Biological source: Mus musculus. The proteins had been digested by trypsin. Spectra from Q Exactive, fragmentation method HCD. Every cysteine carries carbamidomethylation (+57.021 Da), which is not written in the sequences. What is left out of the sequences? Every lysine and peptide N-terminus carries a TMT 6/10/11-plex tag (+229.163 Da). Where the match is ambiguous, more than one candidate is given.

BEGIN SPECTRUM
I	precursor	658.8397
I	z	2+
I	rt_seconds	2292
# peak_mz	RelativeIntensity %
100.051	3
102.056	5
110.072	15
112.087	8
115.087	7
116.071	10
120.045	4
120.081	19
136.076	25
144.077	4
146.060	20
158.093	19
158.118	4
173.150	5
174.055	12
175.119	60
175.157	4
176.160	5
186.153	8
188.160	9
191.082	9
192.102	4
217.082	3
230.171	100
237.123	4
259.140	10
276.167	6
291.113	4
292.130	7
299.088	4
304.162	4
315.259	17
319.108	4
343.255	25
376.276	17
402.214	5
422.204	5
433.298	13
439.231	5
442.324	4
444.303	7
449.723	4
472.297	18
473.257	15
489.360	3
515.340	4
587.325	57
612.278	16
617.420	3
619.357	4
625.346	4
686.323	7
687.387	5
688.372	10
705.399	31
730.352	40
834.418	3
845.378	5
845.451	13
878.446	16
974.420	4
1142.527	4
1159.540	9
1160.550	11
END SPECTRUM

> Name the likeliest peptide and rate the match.
LEDTW[Trp->Kynurenin]YTR [90%]

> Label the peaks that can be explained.
- 102.056: imm E
- 112.087: imm R-NH3
- 136.076: imm Y
- 158.093: y1-NH3
- 175.119: y1
- 217.082: internal DT
- 230.171: tag ion
- 259.140: y2-NH3
- 276.167: y2
- 292.130: internal TW[Trp->Kynurenin]
- 315.259: a1
- 343.255: b1
- 422.204: y3-NH3
- 439.231: y3
- 444.303: a2
- 472.297: b2
- 587.325: b3
- 612.278: y4-NH3
- 688.372: b4
- 730.352: y5
- 845.378: y6
- 878.446: b5
- 974.420: y7

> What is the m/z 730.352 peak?
m/z 730.352 corresponds to y5, i.e. the last 5 residues (TWYTR), charge 1+.